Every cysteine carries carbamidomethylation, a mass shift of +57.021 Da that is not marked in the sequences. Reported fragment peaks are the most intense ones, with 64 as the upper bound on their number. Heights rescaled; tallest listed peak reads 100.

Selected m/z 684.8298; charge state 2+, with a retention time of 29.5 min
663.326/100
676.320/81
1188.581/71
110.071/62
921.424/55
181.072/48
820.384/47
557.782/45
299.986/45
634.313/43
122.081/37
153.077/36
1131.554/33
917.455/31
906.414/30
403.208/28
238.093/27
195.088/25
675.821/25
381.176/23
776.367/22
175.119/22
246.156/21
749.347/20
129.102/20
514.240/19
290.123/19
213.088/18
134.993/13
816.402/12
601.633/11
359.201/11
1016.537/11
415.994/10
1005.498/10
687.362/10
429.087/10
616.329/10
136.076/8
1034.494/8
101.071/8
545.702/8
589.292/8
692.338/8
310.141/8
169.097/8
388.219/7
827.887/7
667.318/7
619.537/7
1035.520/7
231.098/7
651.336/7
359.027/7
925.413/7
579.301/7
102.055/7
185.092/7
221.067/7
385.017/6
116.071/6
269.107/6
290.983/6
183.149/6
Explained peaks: 175.119: y1, 246.156: y2, 634.313: y6, 749.347: y7, 820.384: y8, 921.424: y9, 1034.494: y10, 1131.554: y11, 1188.581: y12, 181.072: b1, 238.093: b2, 153.077: a1, 675.821: p-H2O++, 676.320: p-NH3++, 213.088: int. TE-H2O, 231.098: int. TE, 102.055: Imm-E, 110.071: Imm-H
Ranked matches:
1. (+43.01)-HGPLTADGTTEAR: very high, 99%
Modified residues: carbamylation on the N-terminus; Calculated monoisotopic mass: 1367.6430 Da; Error: +1.5 ppm; Protein: Tenascin-X (TNXB, P22105); Organism: Homo sapiens; Order not fixed by the main ion series: G8-E11

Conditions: Species sampled: Homo sapiens. Sample conditions: run type: fraction series; material: ureter tissue; clinical group: healthy; extract: whole tissue protein extract, OFFGel isoelectric focusing prefractionation, tryptic digest; method: Q Exactive, 120 min reversed-phase gradient, DDA; fraction: OFFGel fraction 1. Peptides were generated by digestion with trypsin. Tandem mass spectra were obtained by HCD.